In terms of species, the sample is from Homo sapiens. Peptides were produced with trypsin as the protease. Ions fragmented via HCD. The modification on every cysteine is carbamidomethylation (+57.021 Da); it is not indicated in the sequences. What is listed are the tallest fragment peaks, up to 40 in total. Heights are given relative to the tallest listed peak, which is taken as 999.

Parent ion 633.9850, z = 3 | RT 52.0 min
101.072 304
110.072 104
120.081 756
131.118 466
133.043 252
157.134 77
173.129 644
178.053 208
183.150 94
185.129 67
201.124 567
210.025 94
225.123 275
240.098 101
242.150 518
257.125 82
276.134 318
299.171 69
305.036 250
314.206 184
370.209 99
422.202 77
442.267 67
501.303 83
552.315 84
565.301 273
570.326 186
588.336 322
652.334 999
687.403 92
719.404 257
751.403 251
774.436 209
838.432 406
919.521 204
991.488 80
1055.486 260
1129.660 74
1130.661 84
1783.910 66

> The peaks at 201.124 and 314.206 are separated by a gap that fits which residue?
The spacing of 113.082 matches leucine or isoleucine (L/I), whose residue mass is 113.084.

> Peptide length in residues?
Residue count: 18.

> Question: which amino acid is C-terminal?
That is lysine (K).

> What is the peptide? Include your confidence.
1. SLIQGAFQGCSVSGM[+15.9949]TLK (99%)

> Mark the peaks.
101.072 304 Q immonium
110.072 104 unassigned
120.081 756 F immonium
131.118 466 unassigned
133.043 252 C(cam) immonium
157.134 77 unassigned
173.129 644 a2
178.053 208 unassigned
183.150 94 unassigned
185.129 67 unassigned
201.124 567 b2
210.025 94 unassigned
225.123 275 unassigned
240.098 101 unassigned
242.150 518 IQ internal
257.125 82 QGA internal
276.134 318 FQ internal
299.171 69 IQG internal
305.036 250 unassigned
314.206 184 b3
370.209 99 IQGA internal
422.202 77 unassigned
442.267 67 b4
501.303 83 y5-CH4SO
552.315 84 b6-H2O
565.301 273 y5
570.326 186 b6
588.336 322 y6-CH4SO
652.334 999 y6
687.403 92 y7-CH4SO
719.404 257 unassigned
751.403 251 y7
774.436 209 y8-CH4SO
838.432 406 y8
919.521 204 unassigned
991.488 80 y10-CH4SO
1055.486 260 y10
1129.660 74 unassigned
1130.661 84 unassigned
1783.910 66 unassigned

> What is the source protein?
Zinc finger MYM-type protein 4 (ZMYM4, Q5VZL5), residues 1189 to 1206.

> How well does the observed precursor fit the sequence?
The error is +5.3 ppm, given a calculated m/z of 633.9816.

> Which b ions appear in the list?
b2, b3, b4 and b6.